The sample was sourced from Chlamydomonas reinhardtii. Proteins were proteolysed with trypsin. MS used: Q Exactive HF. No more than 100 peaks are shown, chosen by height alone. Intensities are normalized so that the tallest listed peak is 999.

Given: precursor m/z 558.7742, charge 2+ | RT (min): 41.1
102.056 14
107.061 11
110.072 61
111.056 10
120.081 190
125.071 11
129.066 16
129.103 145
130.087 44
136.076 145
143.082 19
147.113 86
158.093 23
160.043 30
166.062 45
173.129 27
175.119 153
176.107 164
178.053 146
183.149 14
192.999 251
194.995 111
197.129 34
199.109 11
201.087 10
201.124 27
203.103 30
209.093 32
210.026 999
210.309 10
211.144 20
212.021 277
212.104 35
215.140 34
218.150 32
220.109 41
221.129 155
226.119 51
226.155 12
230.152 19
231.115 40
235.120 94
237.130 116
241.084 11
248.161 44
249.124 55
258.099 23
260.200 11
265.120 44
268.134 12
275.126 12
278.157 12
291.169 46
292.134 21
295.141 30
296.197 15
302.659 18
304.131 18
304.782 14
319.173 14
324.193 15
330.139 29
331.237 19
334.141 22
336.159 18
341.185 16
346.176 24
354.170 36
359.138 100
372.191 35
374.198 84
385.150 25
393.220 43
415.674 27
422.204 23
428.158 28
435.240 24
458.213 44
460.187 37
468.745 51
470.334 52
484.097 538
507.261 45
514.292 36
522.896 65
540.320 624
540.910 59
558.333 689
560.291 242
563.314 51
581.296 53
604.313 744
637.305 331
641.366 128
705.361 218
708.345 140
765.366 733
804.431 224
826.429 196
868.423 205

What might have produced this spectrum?
FTYTPNM(ox)VK (firm)

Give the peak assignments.
imm. F	120.081
y1-H2O	129.103
y1-NH3	130.087
imm. Y	136.076
y1	147.113
a2	221.129
b2-H2O	231.115
b2	249.124
y5²⁺	302.659
internal PNM(ox)	359.138
y3	393.220
internal TPNM(ox)	460.187
y4	507.261
y5	604.313
y6-CH4SO	641.366
y6	705.361
y7-CH4SO	804.431
y7	868.423